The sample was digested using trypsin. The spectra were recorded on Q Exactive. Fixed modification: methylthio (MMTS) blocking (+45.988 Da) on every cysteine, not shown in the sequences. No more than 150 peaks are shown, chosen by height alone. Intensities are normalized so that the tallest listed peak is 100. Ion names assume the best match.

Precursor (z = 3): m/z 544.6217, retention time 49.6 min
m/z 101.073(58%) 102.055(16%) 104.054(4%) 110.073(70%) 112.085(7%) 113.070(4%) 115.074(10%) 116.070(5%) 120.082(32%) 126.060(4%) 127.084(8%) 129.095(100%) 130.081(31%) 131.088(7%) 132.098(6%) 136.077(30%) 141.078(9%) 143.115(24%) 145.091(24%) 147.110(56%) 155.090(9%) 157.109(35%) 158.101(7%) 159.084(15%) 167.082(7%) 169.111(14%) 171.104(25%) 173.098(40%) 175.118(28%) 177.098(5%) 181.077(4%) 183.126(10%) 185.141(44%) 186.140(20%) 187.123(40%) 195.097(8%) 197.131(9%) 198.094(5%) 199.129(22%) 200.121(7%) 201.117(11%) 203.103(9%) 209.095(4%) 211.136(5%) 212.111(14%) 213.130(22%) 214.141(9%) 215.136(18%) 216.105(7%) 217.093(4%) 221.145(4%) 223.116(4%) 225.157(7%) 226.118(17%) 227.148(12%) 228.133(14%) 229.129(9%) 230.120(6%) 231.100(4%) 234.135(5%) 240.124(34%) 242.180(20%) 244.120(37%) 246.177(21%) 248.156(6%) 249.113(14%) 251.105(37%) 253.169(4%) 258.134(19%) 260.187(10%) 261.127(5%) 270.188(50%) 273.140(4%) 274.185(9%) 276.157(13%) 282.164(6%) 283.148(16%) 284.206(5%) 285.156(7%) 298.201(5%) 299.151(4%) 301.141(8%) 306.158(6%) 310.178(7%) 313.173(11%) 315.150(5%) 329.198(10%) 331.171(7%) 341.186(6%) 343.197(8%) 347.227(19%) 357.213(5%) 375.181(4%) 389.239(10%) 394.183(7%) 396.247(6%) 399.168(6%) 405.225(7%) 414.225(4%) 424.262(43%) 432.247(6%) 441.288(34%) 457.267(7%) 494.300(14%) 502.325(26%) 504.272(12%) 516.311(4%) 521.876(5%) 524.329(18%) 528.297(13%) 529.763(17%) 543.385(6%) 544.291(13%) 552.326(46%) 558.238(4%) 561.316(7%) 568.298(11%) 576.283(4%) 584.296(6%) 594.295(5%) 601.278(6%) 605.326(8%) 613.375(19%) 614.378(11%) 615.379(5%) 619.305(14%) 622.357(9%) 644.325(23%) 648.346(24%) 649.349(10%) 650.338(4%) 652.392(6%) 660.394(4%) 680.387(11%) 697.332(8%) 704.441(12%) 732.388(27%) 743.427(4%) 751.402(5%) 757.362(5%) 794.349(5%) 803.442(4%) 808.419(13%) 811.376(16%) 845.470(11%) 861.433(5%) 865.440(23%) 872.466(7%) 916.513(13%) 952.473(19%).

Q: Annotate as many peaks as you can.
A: 147.110 y1 +K, 347.227 y3 +SL, 494.300 y4 +F, 622.357 y5 +Q, 751.402 y6 +E, 808.419 y7 +G, 865.440 y8 +G, 952.473 y9 +S, 270.188 b2 +RL, 424.262 b4 +PG, 552.326 b5 +Q, 680.387 b6 +Q, 605.326 y5-NH3, 253.169 b2-NH3, 127.084 b2-NH3++, 175.118 b3-H2O++, 524.329 a5, 652.392 a6, 102.055 imm(E), 120.082 imm(F)

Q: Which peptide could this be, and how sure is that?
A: RLPGQQSGGEQFSLK (0.99)

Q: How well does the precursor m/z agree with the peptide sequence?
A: The mass error is +0.3 ppm, as the calculated m/z is 544.6215.

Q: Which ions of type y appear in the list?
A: y1, y3, y4, y5, y6, y7, y8 and y9.